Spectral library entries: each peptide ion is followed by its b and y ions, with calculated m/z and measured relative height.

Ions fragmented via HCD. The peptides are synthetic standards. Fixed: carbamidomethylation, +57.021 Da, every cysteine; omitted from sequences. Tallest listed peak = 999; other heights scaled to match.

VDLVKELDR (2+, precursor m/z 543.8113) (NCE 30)
175.119 290 y1
215.103 250 b2
290.146 40 y2
328.187 659 b3
330.687 140 y5 2+
380.222 140 y6 2+
403.230 150 y3
427.255 90 b4
436.764 639 y7 2+
494.277 689 y8 2+
532.273 490 y4
660.367 999 y5
684.393 40 b6
759.436 440 y6
797.477 10 b7
872.520 160 y7
912.504 60 b8
987.547 80 y8

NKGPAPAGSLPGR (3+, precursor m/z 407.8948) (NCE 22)
165.100 120 y3 2+
175.119 40 y1
221.642 40 y4 2+
232.140 20 y2
234.632 20 b5 2+
243.145 40 b2
283.158 440 b6 2+
293.669 20 y6 2+
300.167 20 b3
318.677 140 b7 2+
329.193 999 y3
347.188 80 b8 2+
377.714 490 y8 2+
390.704 90 b9 2+
397.219 20 b4
442.277 140 y4
447.246 30 b10 2+
468.257 689 b5
490.270 30 y11 2+
529.309 190 y5
554.317 20 y12 2+
586.331 719 y6
636.346 90 b7
657.368 300 y7
693.368 60 b8
754.421 40 y8
780.400 170 b9
893.484 30 b10

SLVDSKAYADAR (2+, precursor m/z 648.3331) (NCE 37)
175.119 110 y1
201.123 480 b2
246.156 999 y2
300.192 40 b3
361.183 40 y3
397.711 30 y7 2+
415.219 30 b4
432.220 60 y4
441.227 50 y8 2+
498.741 40 y9 2+
502.251 10 b5
548.275 30 y10 2+
595.283 180 y5
666.321 390 y6
701.383 30 b7
794.416 100 y7
864.446 20 b8
881.448 200 y8
996.474 260 y9
1095.543 110 y10

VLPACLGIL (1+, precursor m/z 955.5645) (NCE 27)
213.160 40 b2
310.213 30 b3
381.250 30 b4
541.280 290 b5
575.322 100 y5
654.364 210 b6
711.386 470 b7
743.412 999 y7
824.470 340 b8
856.496 40 y8

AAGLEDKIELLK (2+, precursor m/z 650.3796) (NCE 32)
143.081 320 b2
147.113 679 y1
200.103 599 b3
260.197 390 y2
313.187 150 b4
373.281 210 y3
429.768 30 y7 2+
442.230 70 b5
464.243 50 b9 2+
494.290 100 y8 2+
502.324 190 y4
520.785 20 b10 2+
550.832 210 y9 2+
557.257 70 b6
579.342 999 y10 2+
614.861 609 y11 2+
685.352 80 b7
743.503 190 y6
798.436 140 b8
858.529 330 y7
927.478 270 b9
987.572 539 y8
1040.562 290 b10
1100.656 60 y9
1153.646 110 b11
1157.678 240 y10
1228.715 20 y11

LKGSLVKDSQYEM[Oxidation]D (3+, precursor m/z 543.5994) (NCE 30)
121.597 21 b2 2+
134.045 569 y1
242.186 462 b2
281.080 999 y2
299.208 43 b3
386.240 107 b4
410.123 97 y3
421.261 97 b8 2+
464.777 75 b9 2+
499.324 226 b5
528.806 698 b10 2+
573.186 64 y4
598.392 591 b6
610.338 548 b11 2+
622.279 161 y10 2+
674.859 752 b12 2+
694.306 150 y12 2+
748.377 107 b13 2+
758.353 107 y13 2+
1056.605 75 b10

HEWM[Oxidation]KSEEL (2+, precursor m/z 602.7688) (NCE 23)
261.145 83 y2
267.109 583 b2
453.188 83 b3
472.700 166 b7 2+
537.221 999 b8 2+
600.224 166 b4
605.314 83 y5
728.318 166 b5
752.349 83 y6
938.429 666 y7
944.393 166 b7
1067.471 250 y8

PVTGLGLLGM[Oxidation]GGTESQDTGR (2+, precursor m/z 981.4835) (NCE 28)
175.119 40 y1
197.128 150 b2
232.140 100 y2
298.176 220 b3
333.188 300 y3
355.198 240 b4
448.215 120 y4
468.282 300 b5
525.303 220 b6
576.274 70 y5
638.387 490 b7
662.794 20 y13 2+
663.306 280 y6
747.846 60 y15 2+
751.471 410 b8
792.348 100 y7
804.388 50 y16 2+
808.493 100 b9
832.899 160 y17 2+
883.423 410 y18 2+
893.396 50 y8
932.957 20 y19 2+
950.417 130 y9
955.528 80 b10
1007.439 400 y10
1012.550 20 b11
1154.474 160 y11
1170.619 20 b13
1211.496 999 y12
1299.661 40 b14
1324.580 450 y13
1437.664 70 y14
1494.685 250 y15
1629.779 20 b17

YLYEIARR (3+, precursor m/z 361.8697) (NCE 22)
175.119 20 y1
258.174 30 y4 2+
277.155 40 b2
322.696 30 y5 2+
404.227 999 y6 2+
460.769 509 y7 2+

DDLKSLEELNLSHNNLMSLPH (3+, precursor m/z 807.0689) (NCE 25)
156.077 285 y1
253.130 999 y2
801.399 999 b7
974.483 428 y17 2+
1084.039 143 b19 2+

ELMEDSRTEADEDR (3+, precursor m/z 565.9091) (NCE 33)
175.119 140 y1
243.134 100 b2
290.146 110 y2
419.188 130 y3
496.226 30 y8 2+
534.215 60 y4
539.742 689 y9 2+
597.255 579 y10 2+
605.253 100 y5
661.776 869 y11 2+
727.297 999 y12 2+
734.295 30 y6
783.839 80 y13 2+
835.343 40 y7

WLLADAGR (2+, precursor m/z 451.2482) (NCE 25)
232.140 20 y2
300.171 350 b2
301.666 10 y6 2+
303.178 150 y3
413.255 40 b3
418.204 90 y4
489.242 310 y5
602.326 999 y6
715.410 180 y7

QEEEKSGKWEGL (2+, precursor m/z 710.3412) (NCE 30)
132.102 450 y1
189.123 160 y2
258.108 509 b2
387.151 400 b3
504.245 210 y4
516.194 360 b4
551.762 230 b9 2+
581.791 140 y10 2+
616.283 999 b10 2+
644.794 470 b11 2+
646.312 599 y11 2+
689.362 430 y6
731.321 280 b6
776.394 709 y7
788.342 220 b7
904.489 739 y8
916.437 480 b8
1033.531 549 y9
1102.516 300 b9
1162.574 250 y10

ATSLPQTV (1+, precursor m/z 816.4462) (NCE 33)
118.086 30 y1
173.092 60 b2
219.134 50 y2
260.124 70 b3
347.193 80 y3
444.245 999 y4
557.329 60 y5